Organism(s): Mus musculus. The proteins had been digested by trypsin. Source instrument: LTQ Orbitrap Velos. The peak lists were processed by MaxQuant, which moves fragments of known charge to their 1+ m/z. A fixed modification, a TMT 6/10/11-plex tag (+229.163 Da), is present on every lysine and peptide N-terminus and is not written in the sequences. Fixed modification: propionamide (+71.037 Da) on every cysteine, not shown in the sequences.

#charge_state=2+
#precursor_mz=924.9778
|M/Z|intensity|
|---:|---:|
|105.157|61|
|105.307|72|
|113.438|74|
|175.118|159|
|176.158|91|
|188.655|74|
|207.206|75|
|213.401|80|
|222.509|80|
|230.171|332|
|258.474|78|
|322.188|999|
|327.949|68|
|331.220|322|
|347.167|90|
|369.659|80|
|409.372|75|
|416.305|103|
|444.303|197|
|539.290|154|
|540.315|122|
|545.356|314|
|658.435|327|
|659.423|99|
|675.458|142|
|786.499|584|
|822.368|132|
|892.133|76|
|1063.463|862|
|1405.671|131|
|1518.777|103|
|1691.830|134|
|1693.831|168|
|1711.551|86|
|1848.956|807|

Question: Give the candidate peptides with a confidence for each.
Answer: TITLQPGSPCNDFR (prob. 0.99)

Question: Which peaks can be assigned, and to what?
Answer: y2+ 322.188; y9+ 1063.463; parent+ 1848.956; b5+ 786.499; whole tag 230.171; b4+ 658.435; b1+ 331.220; b3+ 545.356; b2+ 444.303; y1+ 175.118; y6+ 822.368; y12+ 1405.671; a2+ 416.305

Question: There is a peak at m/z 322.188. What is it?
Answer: The ion y2+ gives the peak at m/z 322.188; it corresponds to the last 2 residues (FR), charge 1+.

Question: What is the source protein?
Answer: Disintegrin and metalloproteinase domain-containing protein 10 (Adam10, O35598), residues 624 to 637.

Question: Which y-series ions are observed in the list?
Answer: y1, y2, y6, y9 and y12.

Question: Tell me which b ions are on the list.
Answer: b1, b2, b3, b4 and b5.